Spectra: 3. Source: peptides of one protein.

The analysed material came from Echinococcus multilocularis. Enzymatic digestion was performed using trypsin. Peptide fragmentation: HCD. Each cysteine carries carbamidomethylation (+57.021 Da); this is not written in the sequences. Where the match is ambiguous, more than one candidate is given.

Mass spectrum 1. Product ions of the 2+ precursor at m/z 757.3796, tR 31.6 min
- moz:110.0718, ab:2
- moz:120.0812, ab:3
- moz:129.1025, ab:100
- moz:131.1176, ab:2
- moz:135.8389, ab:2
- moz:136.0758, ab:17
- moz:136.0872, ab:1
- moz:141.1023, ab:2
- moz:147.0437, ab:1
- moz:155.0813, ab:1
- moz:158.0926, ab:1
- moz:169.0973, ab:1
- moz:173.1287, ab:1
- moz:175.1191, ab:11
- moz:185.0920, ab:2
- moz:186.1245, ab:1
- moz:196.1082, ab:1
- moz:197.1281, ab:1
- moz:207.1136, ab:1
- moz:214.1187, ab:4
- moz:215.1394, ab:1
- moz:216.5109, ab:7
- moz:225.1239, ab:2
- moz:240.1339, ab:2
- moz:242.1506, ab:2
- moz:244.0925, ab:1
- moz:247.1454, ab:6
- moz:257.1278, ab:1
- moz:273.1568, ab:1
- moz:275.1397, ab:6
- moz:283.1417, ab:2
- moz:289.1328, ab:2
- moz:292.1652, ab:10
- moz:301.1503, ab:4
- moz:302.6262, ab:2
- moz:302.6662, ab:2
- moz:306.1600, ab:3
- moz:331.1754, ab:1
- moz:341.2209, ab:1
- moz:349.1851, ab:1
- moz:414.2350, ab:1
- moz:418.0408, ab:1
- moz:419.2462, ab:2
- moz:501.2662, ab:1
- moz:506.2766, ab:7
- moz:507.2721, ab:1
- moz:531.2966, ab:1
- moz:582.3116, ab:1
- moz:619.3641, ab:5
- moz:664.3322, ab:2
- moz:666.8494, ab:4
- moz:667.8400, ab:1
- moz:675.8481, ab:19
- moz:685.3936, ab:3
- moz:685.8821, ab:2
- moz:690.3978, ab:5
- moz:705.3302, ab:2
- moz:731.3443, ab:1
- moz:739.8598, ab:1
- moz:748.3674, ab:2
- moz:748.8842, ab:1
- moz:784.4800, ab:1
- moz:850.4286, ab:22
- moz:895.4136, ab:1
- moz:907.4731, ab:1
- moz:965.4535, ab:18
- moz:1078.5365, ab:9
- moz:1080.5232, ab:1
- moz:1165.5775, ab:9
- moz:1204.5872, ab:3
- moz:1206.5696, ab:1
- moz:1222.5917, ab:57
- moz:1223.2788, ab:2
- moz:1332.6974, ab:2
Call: YKGSLDCALSIMR (99%)
Fragment assignments: 136.0758 immonium Y; 158.0926 y1-NH3; 175.1191 y1; 186.1245 int. KG; 273.1568 int. KGS; 275.1397 b2-NH3; 289.1328 y2-NH3; 292.1652 b2; 306.1600 y2; 331.1754 b3-H2O; 349.1851 b3; 419.2462 y3; 506.2766 y4; 531.2966 b5-H2O; 619.3641 y5; 664.3322 b6; 666.8494 y12-H2O++; 675.8481 y12++; 690.3978 y6; 748.3674 precursor-H2O++; 850.4286 y7; 965.4535 y8; 1078.5365 y9; 1165.5775 y10; 1204.5872 y11-H2O; 1222.5917 y11

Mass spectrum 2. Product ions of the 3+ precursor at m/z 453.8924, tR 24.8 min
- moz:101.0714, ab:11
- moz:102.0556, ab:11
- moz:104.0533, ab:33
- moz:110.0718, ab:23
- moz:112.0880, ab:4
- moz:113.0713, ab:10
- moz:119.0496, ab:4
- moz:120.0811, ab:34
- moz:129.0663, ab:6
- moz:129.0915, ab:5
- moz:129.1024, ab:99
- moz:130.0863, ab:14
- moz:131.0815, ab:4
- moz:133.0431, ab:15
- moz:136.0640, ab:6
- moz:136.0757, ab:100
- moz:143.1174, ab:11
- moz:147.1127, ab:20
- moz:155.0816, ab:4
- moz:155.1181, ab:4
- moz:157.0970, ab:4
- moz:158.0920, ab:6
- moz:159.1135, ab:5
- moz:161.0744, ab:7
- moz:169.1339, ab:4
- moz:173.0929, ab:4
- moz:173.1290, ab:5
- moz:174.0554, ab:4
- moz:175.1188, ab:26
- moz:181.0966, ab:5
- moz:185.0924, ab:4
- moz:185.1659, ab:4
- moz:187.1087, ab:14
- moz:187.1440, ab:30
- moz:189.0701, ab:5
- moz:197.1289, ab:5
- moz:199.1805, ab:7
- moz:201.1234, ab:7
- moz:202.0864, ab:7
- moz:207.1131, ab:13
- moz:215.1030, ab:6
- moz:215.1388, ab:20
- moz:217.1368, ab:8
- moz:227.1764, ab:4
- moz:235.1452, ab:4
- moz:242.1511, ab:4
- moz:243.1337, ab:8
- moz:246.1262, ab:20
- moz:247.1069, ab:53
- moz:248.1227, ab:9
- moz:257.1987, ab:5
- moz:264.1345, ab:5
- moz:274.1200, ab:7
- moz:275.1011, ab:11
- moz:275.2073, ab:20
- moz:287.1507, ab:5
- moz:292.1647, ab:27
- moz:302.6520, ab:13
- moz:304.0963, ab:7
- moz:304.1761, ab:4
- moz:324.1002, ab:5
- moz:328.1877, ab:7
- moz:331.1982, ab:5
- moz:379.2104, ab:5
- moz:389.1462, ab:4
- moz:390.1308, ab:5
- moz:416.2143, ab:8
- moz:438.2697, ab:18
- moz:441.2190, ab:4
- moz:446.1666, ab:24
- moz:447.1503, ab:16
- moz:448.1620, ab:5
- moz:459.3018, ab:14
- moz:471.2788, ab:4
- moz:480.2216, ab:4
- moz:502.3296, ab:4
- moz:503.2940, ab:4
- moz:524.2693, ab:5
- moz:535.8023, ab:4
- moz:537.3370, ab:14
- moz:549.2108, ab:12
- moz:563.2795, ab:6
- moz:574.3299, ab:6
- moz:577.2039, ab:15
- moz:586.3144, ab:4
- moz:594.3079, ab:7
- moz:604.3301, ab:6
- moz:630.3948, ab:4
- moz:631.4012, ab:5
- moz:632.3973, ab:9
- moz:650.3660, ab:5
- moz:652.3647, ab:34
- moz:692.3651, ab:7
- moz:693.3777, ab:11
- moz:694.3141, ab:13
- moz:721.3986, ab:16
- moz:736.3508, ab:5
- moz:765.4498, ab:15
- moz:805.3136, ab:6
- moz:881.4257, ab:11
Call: QYDGMIDVYKK (99%)
Fragment assignments: 101.0714 a1; 104.0533 immonium M; 129.1024 y1-H2O; 130.0863 y1-NH3; 136.0757 immonium Y; 147.1127 y1; 257.1987 y2-H2O; 264.1345 a2; 274.1200 b2-H2O; 275.1011 b2-NH3; 275.2073 y2; 304.0963 int. DGM; 328.1877 int. IDV; 389.1462 b3-H2O; 390.1308 b3-NH3; 438.2697 y3; 446.1666 b4-H2O; 447.1503 b4-NH3; 537.3370 y4; 577.2039 b5-H2O; 652.3647 y5; 765.4498 y6; 805.3136 b7-H2O

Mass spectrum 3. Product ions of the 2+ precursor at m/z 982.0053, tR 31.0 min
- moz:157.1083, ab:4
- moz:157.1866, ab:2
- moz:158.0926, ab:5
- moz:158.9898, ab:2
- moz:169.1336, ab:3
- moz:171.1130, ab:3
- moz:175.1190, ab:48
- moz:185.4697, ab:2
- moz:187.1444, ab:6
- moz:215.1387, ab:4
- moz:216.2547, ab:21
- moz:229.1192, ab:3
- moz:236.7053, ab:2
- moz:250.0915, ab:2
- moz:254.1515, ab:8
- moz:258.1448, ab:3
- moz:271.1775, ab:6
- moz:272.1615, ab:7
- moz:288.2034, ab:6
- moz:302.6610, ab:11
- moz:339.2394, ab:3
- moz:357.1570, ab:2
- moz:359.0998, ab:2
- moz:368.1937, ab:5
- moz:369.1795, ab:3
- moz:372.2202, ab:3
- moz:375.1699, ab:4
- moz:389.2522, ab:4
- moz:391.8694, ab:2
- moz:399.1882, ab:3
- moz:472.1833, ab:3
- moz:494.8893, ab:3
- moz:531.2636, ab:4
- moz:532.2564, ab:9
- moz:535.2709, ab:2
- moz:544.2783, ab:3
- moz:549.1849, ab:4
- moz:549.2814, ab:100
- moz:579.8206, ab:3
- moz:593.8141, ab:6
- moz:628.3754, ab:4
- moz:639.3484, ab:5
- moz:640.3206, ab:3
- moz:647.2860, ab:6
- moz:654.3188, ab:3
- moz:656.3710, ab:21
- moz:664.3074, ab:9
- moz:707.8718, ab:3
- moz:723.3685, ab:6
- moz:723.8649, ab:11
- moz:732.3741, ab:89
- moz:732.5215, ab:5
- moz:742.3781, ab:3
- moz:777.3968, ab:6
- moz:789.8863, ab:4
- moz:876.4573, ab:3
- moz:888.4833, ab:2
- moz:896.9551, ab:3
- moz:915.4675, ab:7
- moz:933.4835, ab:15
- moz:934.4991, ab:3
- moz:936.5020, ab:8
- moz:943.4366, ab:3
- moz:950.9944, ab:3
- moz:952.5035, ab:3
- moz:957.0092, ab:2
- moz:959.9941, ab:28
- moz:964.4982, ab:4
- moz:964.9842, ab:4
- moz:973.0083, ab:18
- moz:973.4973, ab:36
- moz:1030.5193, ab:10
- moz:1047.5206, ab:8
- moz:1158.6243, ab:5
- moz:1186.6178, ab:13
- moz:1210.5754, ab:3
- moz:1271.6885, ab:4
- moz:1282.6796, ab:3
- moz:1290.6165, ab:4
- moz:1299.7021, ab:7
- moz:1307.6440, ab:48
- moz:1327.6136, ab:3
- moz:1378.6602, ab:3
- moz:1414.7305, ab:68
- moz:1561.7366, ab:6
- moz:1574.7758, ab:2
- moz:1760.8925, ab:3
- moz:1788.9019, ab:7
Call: LGTLDRPYNGVIDCTIR (99%)
Fragment assignments: 157.1083 y1-H2O; 158.0926 y1-NH3; 171.1130 b2; 175.1190 y1; 187.1444 int. TL-CO; 215.1387 int. TL; 229.1192 int. LD; 254.1515 b3-H2O; 271.1775 y2-NH3; 272.1615 b3; 288.2034 y2; 357.1570 int. CTI-H2O; 372.2202 y3-NH3; 375.1699 int. CTI; 389.2522 y3; 531.2636 y4-H2O; 532.2564 y4-NH3; 535.2709 b10-H2O++; 544.2783 b10++; 549.2814 y4; 593.8141 b11++; 628.3754 a6; 639.3484 b6-NH3; 647.2860 y5-NH3; 654.3188 y11++; 656.3710 b6; 664.3074 y5; 707.8718 b13++; 723.3685 y12-H2O++; 723.8649 y12-NH3++; 732.3741 y12++; 777.3968 y6; 789.8863 y13++; 876.4573 y7; 896.9551 y15++; 915.4675 y8-H2O; 933.4835 y8; 973.0083 precursor-H2O++; 973.4973 precursor-NH3++; 1030.5193 b9; 1047.5206 y9; 1158.6243 a11; 1186.6178 b11; 1210.5754 y10; 1282.6796 b12-NH3; 1290.6165 y11-NH3; 1299.7021 b12; 1307.6440 y11; 1414.7305 b13; 1561.7366 y13-NH3; 1574.7758 b14; 1760.8925 a16; 1788.9019 b16

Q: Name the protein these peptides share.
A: ADP/ATP translocase (A0A068Y8Z3).

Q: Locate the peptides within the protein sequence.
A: LGTLDRPYNGVIDCTIR (84-100), QYDGMIDVYKK (193-203), YKGSLDCALSIMR (287-299).

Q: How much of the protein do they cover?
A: The coverage comes to 41 of 344 residues, or 12%.